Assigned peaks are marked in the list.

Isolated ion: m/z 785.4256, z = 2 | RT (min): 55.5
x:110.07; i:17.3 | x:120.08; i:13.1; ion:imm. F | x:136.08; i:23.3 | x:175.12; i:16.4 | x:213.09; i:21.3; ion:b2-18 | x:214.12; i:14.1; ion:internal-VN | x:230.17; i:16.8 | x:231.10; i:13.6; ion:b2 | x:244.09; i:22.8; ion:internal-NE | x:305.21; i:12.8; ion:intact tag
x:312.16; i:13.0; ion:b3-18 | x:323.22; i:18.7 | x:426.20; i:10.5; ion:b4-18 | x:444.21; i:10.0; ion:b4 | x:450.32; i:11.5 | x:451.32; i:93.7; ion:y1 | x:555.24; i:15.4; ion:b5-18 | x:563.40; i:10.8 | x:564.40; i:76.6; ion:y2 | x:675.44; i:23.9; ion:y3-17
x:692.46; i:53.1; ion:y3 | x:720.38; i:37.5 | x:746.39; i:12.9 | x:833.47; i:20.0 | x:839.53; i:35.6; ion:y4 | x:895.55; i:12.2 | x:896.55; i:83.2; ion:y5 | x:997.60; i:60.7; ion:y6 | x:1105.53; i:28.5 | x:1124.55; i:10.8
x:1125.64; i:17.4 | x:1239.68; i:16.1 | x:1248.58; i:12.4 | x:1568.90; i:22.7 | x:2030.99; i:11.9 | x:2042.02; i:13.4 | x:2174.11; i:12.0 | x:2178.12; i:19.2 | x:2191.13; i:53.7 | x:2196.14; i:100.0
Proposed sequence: ETVNETGFQLK[+304.2071]
Probability: 0.99
Lower-ranked matches: none found
Formula: C63[13C]7H113N15[15N]2O23 | Monoisotopic mass: 1568.8371 Da | Precursor mass error: -0.3 ppm | Precursor neutral mass: 1568.837 Da

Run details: The analysed material came from Rattus norvegicus. The sample: material: hippocampus; time: young adult (8 weeks old at start); tmt mix: ethanol gavage and water gavage rats; fraction: 16. The proteins underwent trypsin digestion. What were the spectra measured on? Q Exactive HF.